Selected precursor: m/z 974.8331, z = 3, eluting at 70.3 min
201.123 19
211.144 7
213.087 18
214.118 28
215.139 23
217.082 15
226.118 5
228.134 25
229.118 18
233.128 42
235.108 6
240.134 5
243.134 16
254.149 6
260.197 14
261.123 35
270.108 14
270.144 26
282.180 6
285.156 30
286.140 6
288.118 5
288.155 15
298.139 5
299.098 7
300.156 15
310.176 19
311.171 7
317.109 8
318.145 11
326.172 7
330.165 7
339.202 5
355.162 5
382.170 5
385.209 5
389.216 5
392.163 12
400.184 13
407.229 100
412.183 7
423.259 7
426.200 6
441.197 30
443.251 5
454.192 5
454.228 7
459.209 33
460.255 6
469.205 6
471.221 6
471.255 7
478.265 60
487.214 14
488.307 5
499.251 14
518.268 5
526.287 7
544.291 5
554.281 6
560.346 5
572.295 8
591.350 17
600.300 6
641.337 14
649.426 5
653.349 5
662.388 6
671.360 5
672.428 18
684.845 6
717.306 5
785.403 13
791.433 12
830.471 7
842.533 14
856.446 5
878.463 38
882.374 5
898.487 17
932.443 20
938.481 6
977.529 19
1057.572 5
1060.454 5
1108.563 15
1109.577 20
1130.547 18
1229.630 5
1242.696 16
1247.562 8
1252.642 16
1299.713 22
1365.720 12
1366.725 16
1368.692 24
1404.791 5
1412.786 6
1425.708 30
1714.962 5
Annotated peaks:
y3 407.229
y4 478.265
y8 878.463
b4 459.209
y13 1425.708
int NIG 285.156
b4-H2O 441.197
int GIG 228.134
y12 1368.692
a2 215.139
y9 977.529
y2 310.176
y5 591.350
b8 898.487
b13-NH3 1252.642
b2 243.134
y10 1108.563
int SEA-H2O 270.108
b7 785.403
int PYM 392.163
y7 791.433
int GPY 318.145
b5 572.295
int GGSD 317.109
int ITD 330.165
b3-H2O 326.172
b9-NH3 938.481
int LAP 282.180
y4-H2O 460.255
b5-H2O 554.281
y12²⁺ 684.845
y6 662.388
int DLG 286.140
int EALA 385.209
b6 671.360
b6-H2O 653.349
int SEA 288.118
y3-H2O 389.216
int ITDI 443.251
Putative IDs:
  EITDIVNIGIGGSDLGPYMVSEALAPYK: 99%
Mods: none; Chemical formula: C131H208N30O43S; Theoretical neutral mass: 2921.4732 Da; Precursor mass error: +1.5 ppm; Share of listed intensity explained: 50%; Bonds covered: 17 of 27; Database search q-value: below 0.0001; Species: Aliivibrio salmonicida; Observed mass: 2921.477 Da; Residues the ladder does not order: E1-I2, T3-D4, G9-L15, P17-Y18, Y27-K28

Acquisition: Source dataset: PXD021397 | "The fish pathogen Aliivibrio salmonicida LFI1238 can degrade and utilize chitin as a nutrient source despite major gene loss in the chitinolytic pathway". Organism(s): Aliivibrio salmonicida LFI1238. The sample: strain: LFI1238; medium: minimal medium with 1% beta-chitin as sole carbon source; time: mid-exponential phase. Peptides were produced with trypsin as the protease. Mass spectrometer: Q Exactive. Fragmentation method: HCD.